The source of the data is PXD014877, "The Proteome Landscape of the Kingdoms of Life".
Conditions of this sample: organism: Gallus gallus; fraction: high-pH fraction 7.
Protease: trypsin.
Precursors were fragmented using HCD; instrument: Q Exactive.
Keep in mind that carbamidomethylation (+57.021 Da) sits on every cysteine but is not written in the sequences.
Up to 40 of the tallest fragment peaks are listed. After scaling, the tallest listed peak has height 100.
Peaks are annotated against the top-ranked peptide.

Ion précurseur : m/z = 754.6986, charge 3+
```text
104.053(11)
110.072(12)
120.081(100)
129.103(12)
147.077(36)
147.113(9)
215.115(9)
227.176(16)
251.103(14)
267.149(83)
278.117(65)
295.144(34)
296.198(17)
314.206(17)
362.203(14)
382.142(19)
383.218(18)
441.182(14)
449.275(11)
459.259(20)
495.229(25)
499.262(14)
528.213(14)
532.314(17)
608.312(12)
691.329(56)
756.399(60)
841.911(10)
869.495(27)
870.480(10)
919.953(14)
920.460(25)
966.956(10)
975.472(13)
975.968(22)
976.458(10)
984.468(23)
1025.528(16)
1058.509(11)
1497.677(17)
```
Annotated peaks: 147.113 = y1 | 362.203 = y3 | 499.262 = y4 | 756.399 = y7 | 869.495 = y8 | 841.911 = y16 2+ | 919.953 = y18 2+ | 984.468 = y19 2+ | 295.144 = b2 | 129.103 = y1-H2O | 975.472 = y19-H2O 2+ | 975.968 = y19-NH3 2+ | 267.149 = a2 | 110.072 = H immonium | 120.081 = F immonium | 920.460 = y18 2+ isotope
Possible peptides:
1. FFEGVSHSGSQTEIGSLHSQK, fairly confident, 90%
Modified residues: none; Chemical formula: C98H148N28O34; Calculated monoisotopic mass: 2261.0713 Da; Intensity explained: 51%; Cleavages seen: 8 of 20; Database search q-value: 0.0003; From protein: Phosphofurin acidic cluster sorting protein 1 (PACS3, A0A8V0Z6X8); Neutral mass: 2261.074 Da; Residues the ladder does not order: G4-V5, S6-E13, G15-L17, S19-Q20